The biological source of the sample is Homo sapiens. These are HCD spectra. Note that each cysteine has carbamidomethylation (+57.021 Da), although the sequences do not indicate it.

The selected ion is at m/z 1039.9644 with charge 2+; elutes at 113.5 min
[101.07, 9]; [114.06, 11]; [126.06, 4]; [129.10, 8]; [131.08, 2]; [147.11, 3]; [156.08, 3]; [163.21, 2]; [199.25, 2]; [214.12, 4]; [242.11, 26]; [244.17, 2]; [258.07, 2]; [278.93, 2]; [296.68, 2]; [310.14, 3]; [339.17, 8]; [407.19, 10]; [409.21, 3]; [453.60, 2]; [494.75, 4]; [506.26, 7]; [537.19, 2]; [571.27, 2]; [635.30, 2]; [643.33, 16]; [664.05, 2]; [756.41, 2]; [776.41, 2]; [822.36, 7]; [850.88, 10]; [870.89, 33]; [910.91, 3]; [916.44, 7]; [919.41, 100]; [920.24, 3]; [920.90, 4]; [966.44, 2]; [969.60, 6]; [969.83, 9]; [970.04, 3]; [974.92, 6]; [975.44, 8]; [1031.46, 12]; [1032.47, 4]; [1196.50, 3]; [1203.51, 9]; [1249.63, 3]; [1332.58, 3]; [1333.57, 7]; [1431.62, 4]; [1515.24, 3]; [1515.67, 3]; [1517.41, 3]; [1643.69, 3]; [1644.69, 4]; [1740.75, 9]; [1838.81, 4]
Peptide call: (ac)-AQPPPDVEGDDCLPAYRH (99%)
Elemental formula: C89H131N25O31S | Mass error: -1.0 ppm | Organism: Homo sapiens | Precursor neutral mass: 2077.914 Da
Marked peaks:
Imm-Q	101.07
b1+	114.06
y1+	156.08
a2+	214.12
b2+	242.11
PPD internal	310.14
b3+	339.17
PPPD internal	407.19
PPDV internal	409.21
PPPDV internal	506.26
y5+	643.33
y6+	756.41
y14++	822.36
y15++	870.89
y16-NH3++	910.91
y7+	916.44
y16++	919.41
y17-NH3++	974.92
y8+	1031.46
y10+	1203.51
y11+	1332.58
y12+	1431.62
b14-H2O+	1515.67
y14+	1643.69
y14+ M+1	1644.69
y15+	1740.75